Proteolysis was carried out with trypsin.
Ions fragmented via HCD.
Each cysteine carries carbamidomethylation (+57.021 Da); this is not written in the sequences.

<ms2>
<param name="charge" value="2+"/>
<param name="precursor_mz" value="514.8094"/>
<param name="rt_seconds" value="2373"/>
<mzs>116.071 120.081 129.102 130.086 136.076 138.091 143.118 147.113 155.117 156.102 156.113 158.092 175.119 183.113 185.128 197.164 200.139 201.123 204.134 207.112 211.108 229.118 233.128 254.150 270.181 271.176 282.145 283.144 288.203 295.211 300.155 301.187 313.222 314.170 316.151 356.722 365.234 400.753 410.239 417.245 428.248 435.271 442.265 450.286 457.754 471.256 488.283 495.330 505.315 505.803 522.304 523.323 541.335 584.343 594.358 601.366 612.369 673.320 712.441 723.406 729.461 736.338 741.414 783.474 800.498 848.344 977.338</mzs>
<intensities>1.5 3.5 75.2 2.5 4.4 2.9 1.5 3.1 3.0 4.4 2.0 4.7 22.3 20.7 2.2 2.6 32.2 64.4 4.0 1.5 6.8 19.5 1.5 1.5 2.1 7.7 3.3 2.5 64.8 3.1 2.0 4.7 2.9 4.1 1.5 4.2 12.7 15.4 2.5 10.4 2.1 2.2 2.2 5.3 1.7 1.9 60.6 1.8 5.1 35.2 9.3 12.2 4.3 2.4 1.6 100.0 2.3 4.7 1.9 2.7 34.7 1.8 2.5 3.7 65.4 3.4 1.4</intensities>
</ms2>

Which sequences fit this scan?
- LN[Deamidated]AKLAELR: confident

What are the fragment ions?
- 158.09: y1-17
- 175.12: y1
- 185.13: LA internal
- 200.14: AK internal
- 201.12: a2
- 211.11: b2-18
- 229.12: b2
- 282.15: b3-18
- 288.20: y2
- 300.16: b3
- 301.19: y5^2
- 313.22: AKL internal
- 314.17: LAE internal
- 356.72: y6-17^2
- 365.23: y6^2
- 400.75: y7^2
- 410.24: b4-18
- 417.25: y3
- 428.25: b4
- 442.27: KLAE internal
- 471.26: y4-17
- 488.28: y4
- 505.80: parent-18^2
- 523.32: b5-18
- 541.34: b5
- 584.34: y5-17
- 594.36: b6-18
- 601.37: y5
- 612.37: b6
- 712.44: y6-17
- 723.41: b7-18
- 729.46: y6
- 741.41: b7
- 783.47: y7-17
- 800.50: y7